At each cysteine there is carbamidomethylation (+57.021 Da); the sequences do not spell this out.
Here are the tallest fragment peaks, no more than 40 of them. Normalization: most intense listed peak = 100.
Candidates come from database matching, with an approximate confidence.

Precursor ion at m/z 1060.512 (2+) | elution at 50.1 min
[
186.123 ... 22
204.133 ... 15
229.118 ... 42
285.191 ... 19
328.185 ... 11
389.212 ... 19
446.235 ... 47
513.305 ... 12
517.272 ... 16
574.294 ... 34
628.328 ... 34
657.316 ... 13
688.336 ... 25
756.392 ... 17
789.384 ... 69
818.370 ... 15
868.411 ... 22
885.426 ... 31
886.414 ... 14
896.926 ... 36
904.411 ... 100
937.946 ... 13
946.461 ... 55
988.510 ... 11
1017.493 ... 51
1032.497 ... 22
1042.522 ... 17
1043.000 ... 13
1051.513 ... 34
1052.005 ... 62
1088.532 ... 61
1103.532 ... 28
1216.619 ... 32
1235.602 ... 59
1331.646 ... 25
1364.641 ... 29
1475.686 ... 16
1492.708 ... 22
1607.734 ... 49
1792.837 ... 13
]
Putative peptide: VEVGKDQEFAIDTNGAGGQGK
Probability correct: 0.99
Lower-ranked matches: none
PTMs: none
Chemical formula: C89H142N26O34
Calculated mass: 2119.0182 Da
From protein: Filamin-B (Flnb, Q80X90)
Neutral mass: 2119.009 Da
Fragment ions:
y2-H2O+ 186.123
y2+ 204.133
b2+ 229.118
internal-VGK 285.191
b3+ 328.185
y4+ 389.212
y5+ 446.235
b5+ 513.305
y6+ 517.272
y7+ 574.294
b6+ 628.328
b12-H2O++ 657.316
y8+ 688.336
b7+ 756.392
y9+ 789.384
y17++ 868.411
b8+ 885.426
y18++ 896.926
y10+ 904.411
y19-NH3++ 937.946
y19++ 946.461
y11+ 1017.493
b9+ 1032.497
prec-H2O++ 1051.513
prec-NH3++ 1052.005
y12+ 1088.532
b10+ 1103.532
b11+ 1216.619
y13+ 1235.602
b12+ 1331.646
y14+ 1364.641
y15-NH3+ 1475.686
y15+ 1492.708
y16+ 1607.734
y18+ 1792.837

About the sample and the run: Sample: Mus musculus. Conditions of this sample: strain: C57BL/6; material: jejunum enterocytes. The peptides result from digestion with trypsin. Fragmentation | HCD.